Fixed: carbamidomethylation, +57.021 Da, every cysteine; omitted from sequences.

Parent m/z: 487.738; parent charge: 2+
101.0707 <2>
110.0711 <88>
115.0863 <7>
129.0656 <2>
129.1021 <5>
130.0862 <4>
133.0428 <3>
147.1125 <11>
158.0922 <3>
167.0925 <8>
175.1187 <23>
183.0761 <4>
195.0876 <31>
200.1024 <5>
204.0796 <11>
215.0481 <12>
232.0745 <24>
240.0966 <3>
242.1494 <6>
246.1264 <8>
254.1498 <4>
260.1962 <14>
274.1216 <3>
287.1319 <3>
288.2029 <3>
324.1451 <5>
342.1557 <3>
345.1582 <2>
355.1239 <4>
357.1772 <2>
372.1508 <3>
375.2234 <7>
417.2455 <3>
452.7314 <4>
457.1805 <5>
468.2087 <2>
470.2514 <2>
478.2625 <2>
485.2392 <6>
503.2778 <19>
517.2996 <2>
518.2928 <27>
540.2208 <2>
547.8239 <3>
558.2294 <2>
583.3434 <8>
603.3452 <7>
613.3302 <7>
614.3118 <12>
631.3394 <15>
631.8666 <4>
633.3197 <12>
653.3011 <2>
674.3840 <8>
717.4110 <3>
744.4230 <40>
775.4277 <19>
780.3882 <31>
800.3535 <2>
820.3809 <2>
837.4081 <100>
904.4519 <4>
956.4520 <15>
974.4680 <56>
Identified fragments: 837.41 [y7]; 110.07 [imm. H]; 974.47 [parent]; 780.39 [y6]; 195.09 [b2]; 518.29 [y4]; 175.12 [y1]; 633.32 [y5]; 167.09 [a2]; 324.15 [b3-H2O]; 457.18 [b4]; 158.09 [y1-NH3]; 287.13 [y2-NH3]; 417.25 [y3]; 342.16 [b3]; 820.38 [y7-NH3]; 800.35 [b7]; 558.23 [b5]; 540.22 [b5-H2O]; 653.30 [b6-H2O]
Best hit: HGFDTLER - almost certain, 99%
Modifications: none
Explained intensity: 55%
Bonds covered: 6 of 7
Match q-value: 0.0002
Neutral mass: 973.461 Da
Residues the ladder does not order: L6-E7
Probably co-isolated: ACLQQDLK (2+, m/z 488.25): 147.11 [y1]; 232.07 [b2]; 260.20 [y2]; 345.16 [b3]; 375.22 [y3]; 503.28 [y4]; 631.34 [y5]; 744.42 [y6]; 904.45 [y7]

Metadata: The protease here was trypsin. The instrument used was Orbitrap Fusion Lumos.